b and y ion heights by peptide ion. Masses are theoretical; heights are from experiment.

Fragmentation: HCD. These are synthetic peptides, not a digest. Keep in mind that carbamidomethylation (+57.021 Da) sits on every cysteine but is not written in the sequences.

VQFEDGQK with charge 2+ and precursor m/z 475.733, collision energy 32
147.113; 0.080 (y1) / 228.134; 0.280 (b2) / 275.171; 0.020 (y2) / 332.193; 0.290 (y3) / 447.220; 0.210 (y4) /
576.262; 0.190 (y5) / 723.331; 1.000 (y6) / 851.389; 0.110 (y7)

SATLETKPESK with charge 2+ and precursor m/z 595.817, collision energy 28
147.113; 0.110 (y1) / 159.076; 0.230 (b2) / 234.145; 0.520 (y2) / 260.124; 0.470 (b3) / 363.187; 0.020 (y3) /
373.208; 0.090 (b4) / 409.716; 0.030 (y7++) / 460.240; 0.560 (y4) / 466.258; 0.250 (y8++) / 502.251; 0.150 (b5) /
516.782; 1.000 (y9++) / 552.301; 0.160 (y10++) / 588.335; 0.220 (y5) / 603.298; 0.090 (b6) / 689.383; 0.610 (y6) /
731.393; 0.030 (b7) / 818.425; 0.840 (y7) / 931.509; 0.380 (y8) / 957.489; 0.250 (b9) / 1032.557; 0.260 (y9) /
1044.521; 0.040 (b10)

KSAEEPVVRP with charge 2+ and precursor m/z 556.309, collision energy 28
116.071; 0.080 (y1) / 216.134; 0.160 (b2) / 272.172; 0.080 (y2) / 287.171; 0.050 (b3) / 371.240; 0.030 (y3) /
416.214; 0.100 (b4) / 470.309; 0.020 (y4) / 498.777; 0.280 (b9++) / 545.257; 0.210 (b5) / 567.361; 0.790 (y5) /
642.309; 0.010 (b6) / 696.404; 0.310 (y6) / 741.378; 0.040 (b7) / 825.446; 0.180 (y7) / 840.446; 0.060 (b8) /
896.484; 0.460 (y8) / 983.516; 1.000 (y9) / 996.547; 0.020 (b9)

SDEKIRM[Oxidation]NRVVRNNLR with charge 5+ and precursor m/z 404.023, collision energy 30
175.119; 0.393 (y1) / 203.066; 1.000 (b2) / 288.203; 0.143 (y2) / 342.881; 0.071 (y8+++) / 380.895; 0.179 (y9+++) /
386.233; 0.357 (y6++) / 402.246; 0.179 (y3) / 429.907; 0.107 (y10+++) / 435.767; 0.428 (y7++) / 516.289; 0.107 (y4)

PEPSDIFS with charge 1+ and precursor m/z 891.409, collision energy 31
227.103; 0.640 (b2) / 253.118; 0.120 (y2) / 324.155; 0.110 (b3) / 526.214; 0.840 (b5) / 639.298; 0.400 (b6) /
665.314; 1.000 (y6) / 786.367; 0.150 (b7)